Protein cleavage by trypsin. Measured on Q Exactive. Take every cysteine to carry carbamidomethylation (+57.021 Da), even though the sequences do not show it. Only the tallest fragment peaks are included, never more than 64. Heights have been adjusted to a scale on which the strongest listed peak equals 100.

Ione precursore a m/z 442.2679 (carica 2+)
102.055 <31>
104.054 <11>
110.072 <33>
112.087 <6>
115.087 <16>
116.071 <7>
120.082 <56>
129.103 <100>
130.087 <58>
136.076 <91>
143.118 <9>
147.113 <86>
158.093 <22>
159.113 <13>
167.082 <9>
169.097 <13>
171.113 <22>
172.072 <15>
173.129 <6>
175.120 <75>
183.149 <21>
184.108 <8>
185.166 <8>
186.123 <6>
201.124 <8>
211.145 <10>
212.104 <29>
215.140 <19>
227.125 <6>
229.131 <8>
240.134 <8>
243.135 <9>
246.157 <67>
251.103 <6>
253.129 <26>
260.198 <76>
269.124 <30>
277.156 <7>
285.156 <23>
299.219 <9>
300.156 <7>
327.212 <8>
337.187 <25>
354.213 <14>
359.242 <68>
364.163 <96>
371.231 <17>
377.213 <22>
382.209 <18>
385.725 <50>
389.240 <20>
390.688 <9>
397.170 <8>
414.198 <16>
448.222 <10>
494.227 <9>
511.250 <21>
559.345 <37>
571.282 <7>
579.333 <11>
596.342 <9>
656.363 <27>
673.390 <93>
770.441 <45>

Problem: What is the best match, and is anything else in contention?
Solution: LPNGLELK (99%)

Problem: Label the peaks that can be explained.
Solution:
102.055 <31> Imm-E
104.054 <11> ?
110.072 <33> ?
112.087 <6> ?
115.087 <16> ?
116.071 <7> ?
120.082 <56> ?
129.103 <100> y1-H2O+
130.087 <58> y1-NH3+
136.076 <91> ?
143.118 <9> ?
147.113 <86> y1+
158.093 <22> ?
159.113 <13> ?
167.082 <9> ?
169.097 <13> ?
171.113 <22> ?
172.072 <15> ?
173.129 <6> ?
175.120 <75> ?
183.149 <21> a2+
184.108 <8> ?
185.166 <8> ?
186.123 <6> ?
201.124 <8> ?
211.145 <10> b2+
212.104 <29> ?
215.140 <19> ?
227.125 <6> ?
229.131 <8> ?
240.134 <8> ?
243.135 <9> ?
246.157 <67> ?
251.103 <6> ?
253.129 <26> ?
260.198 <76> y2+
269.124 <30> internal-PNG
277.156 <7> ?
285.156 <23> internal-NGL
299.219 <9> ?
300.156 <7> internal-GLE
327.212 <8> ?
337.187 <25> ?
354.213 <14> a4+
359.242 <68> ?
364.163 <96> ?
371.231 <17> y3-H2O+
377.213 <22> y7-NH3++
382.209 <18> b4+
385.725 <50> y7++
389.240 <20> y3+
390.688 <9> ?
397.170 <8> ?
414.198 <16> internal-NGLE
448.222 <10> ?
494.227 <9> ?
511.250 <21> internal-PNGLE
559.345 <37> y5+
571.282 <7> ?
579.333 <11> ?
596.342 <9> ?
656.363 <27> y6-NH3+
673.390 <93> y6+
770.441 <45> y7+

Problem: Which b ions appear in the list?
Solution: b2 and b4.